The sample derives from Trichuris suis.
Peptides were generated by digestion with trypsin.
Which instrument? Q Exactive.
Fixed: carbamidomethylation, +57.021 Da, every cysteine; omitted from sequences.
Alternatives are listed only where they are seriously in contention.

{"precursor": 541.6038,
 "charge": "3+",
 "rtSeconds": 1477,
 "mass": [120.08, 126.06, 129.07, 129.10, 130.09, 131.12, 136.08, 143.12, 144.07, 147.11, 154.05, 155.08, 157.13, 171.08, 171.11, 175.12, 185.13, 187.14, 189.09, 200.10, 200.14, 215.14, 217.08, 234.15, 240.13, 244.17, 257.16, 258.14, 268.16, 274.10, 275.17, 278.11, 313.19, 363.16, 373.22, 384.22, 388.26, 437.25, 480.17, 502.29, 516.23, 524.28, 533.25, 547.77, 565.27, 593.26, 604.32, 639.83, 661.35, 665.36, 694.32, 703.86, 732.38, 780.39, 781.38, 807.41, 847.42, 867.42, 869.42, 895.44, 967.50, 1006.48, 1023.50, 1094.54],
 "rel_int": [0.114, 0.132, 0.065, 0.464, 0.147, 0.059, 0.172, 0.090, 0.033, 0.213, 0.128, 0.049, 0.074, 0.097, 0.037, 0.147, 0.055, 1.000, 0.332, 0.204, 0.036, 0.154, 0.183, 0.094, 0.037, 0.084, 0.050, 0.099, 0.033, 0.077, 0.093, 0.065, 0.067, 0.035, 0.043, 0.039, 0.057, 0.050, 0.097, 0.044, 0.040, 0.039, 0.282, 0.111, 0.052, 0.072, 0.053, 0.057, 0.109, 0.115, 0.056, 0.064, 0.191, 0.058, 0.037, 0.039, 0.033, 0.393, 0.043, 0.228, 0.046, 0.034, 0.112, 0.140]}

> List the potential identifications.
SQ(deam)GAALAQYAKPTCR [confident]

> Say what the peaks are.
y1+ = 175.12; y4+ = 533.25; y5+ = 661.35; y6+ = 732.38; y7+ = 895.44; y8+ = 1023.50; y9+ = 1094.54; y9++ = 547.77; y10++ = 604.32; y11++ = 639.83; y13++ = 703.86; b2+ = 217.08; b3+ = 274.10; y4-NH3+ = 516.23; y8-NH3+ = 1006.48; a2+ = 189.09; int(GAA) = 200.10; int(LAQ) = 313.19; int(AQY) = 363.16; int(ALAQ) = 384.22; immonium Y = 136.08

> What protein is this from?
Malate dehydrogenase (M513_08209, A0A085N797), residues 111 to 125.

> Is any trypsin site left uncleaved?
Missed sites: 0.

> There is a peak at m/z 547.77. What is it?
The ion y9++ accounts for m/z 547.77: the last 9 residues (AQYAKPTCR), charge 2+.

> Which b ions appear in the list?
b2 and b3.